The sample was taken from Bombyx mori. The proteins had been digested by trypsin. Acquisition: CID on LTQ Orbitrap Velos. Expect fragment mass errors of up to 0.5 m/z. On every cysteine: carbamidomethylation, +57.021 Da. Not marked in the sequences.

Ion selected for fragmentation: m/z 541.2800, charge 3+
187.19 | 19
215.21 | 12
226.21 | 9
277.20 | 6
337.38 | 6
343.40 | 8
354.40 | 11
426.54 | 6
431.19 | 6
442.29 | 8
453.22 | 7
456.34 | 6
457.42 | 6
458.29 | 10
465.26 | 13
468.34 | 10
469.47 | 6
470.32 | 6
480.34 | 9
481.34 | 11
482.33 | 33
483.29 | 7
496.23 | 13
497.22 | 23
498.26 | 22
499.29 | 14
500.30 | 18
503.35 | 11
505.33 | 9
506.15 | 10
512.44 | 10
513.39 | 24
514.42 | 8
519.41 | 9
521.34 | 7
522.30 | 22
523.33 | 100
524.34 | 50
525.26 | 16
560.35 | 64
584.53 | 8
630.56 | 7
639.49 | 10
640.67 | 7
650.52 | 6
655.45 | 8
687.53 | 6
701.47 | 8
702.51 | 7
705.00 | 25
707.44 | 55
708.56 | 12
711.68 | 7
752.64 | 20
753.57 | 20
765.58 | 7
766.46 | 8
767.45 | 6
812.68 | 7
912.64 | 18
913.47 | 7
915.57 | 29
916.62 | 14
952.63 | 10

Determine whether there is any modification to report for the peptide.
Nope.

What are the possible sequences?
TLPPETLYFGDNVR
Probability: 0.99

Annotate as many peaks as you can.
- a2, 187.19
- b2, 215.21
- y6^2, 354.40
- b8^2, 458.29
- y4, 503.35
- y5, 560.35
- b6, 639.49
- y6, 707.44
- y6 M+1, 708.56
- b8, 915.57
- b8 M+1, 916.62

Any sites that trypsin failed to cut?
Count: 0.